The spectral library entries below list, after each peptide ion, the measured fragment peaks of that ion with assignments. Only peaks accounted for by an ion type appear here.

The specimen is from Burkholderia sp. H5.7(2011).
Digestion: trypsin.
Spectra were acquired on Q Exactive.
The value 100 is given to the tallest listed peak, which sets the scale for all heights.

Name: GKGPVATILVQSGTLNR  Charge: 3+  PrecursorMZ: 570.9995
937.589 : 8 "b10 isotope"
936.592 : 8 "b10"
874.467 : 23 "y8"
837.511 : 28 "b9"
775.402 : 66 "y7"
758.378 : 36 "y7-NH3"
757.393 : 11 "y7-H2O"
724.436 : 40 "b8"
706.414 : 6 "b8-H2O"
647.343 : 100 "y6"
630.327 : 8 "y6-NH3"
611.348 : 11 "b7"
560.314 : 53 "y5"
510.304 : 10 "b6"
503.289 : 5 "y4"
482.295 : 5 "int(PVATI)"
402.245 : 19 "y3"
379.199 : 18 "y7-H2O++"
325.185 : 5 "int(GPVA)"
289.160 : 19 "y2"
286.175 : 6 "int(ATI)"
268.165 : 9 "int(PVA)"
228.134 : 17 "int(VQ)"
215.139 : 11 "int(TI)"
213.160 : 8 "int(LV)"
197.129 : 6 "int(PV)"
187.144 : 8 "int(TI-CO)"
186.124 : 8 "b2"
185.165 : 21 "int(LV-CO)"
175.118 : 33 "y1"
173.092 : 10 "int(AT)"
145.097 : 8 "int(AT-CO)"
ID confidence: high, 99%

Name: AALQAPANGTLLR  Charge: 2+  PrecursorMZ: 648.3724
1040.582 : 14 "y10"
1023.550 : 4 "y10-NH3"
912.524 : 43 "y9"
841.488 : 100 "y8"
824.468 : 4 "y8-NH3"
744.432 : 9 "y7"
421.246 : 16 "y8++"
384.223 : 6 "b4"
313.187 : 11 "int(ALQ)"
297.155 : 4 "int(QAP)"
288.205 : 3 "y2"
256.165 : 9 "b3"
242.149 : 21 "int(LQ)"
200.104 : 4 "int(QA)"
175.119 : 11 "y1"
172.107 : 3 "int(QA-CO)"
169.097 : 3 "int(AP)"
143.081 : 5 "b2"
115.086 : 3 "a2"
101.071 : 9 "imm. Q"
ID confidence: high, 99%

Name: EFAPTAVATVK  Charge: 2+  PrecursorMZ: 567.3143
857.514 : 14 "y9"
786.473 : 41 "y8"
689.419 : 28 "y7"
588.371 : 27 "y6"
541.294 : 7 "int(PTAVAT)"
517.337 : 15 "y5"
440.251 : 11 "int(PTAVA)"
418.266 : 22 "y4"
393.739 : 48 "y8++"
369.214 : 11 "int(PTAV)"
348.156 : 7 "b3"
347.228 : 15 "y3"
330.143 : 6 "b3-H2O"
277.118 : 47 "b2"
270.144 : 12 "int(APT)"
259.107 : 28 "b2-H2O"
252.133 : 9 "int(APT-H2O)"
249.123 : 100 "a2"
246.181 : 11 "y2"
147.113 : 25 "y1"
130.086 : 11 "y1-NH3"
129.102 : 39 "y1-H2O"
120.081 : 58 "imm. F"
102.055 : 11 "a1"
84.081 : 21 "imm. K-NH3"
84.045 : 10 "imm. E-H2O"
ID confidence: high, 99%

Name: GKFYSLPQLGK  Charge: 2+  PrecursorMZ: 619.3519
1052.578 : 30 "y9"
905.505 : 30 "y8"
742.447 : 33 "y7"
696.371 : 8 "b6"
655.412 : 11 "y6"
542.329 : 82 "y5"
496.255 : 3 "b4"
398.170 : 3 "int(FYS)"
380.161 : 3 "int(FYS-H2O)"
339.204 : 15 "int(LPQ)"
333.191 : 25 "b3"
317.218 : 18 "y3"
315.180 : 21 "b3-H2O"
283.145 : 8 "b5-H2O++"
226.118 : 19 "int(PQ)"
204.134 : 15 "y2"
186.124 : 64 "b2"
169.097 : 11 "b2-NH3"
168.114 : 3 "b2-H2O"
147.113 : 5 "y1"
136.076 : 10 "imm. Y"
130.087 : 3 "y1-NH3"
129.102 : 100 "y1-H2O"
120.081 : 11 "imm. F"
101.071 : 4 "imm. Q"
86.097 : 41 "imm. L/I"
ID confidence: high, 99%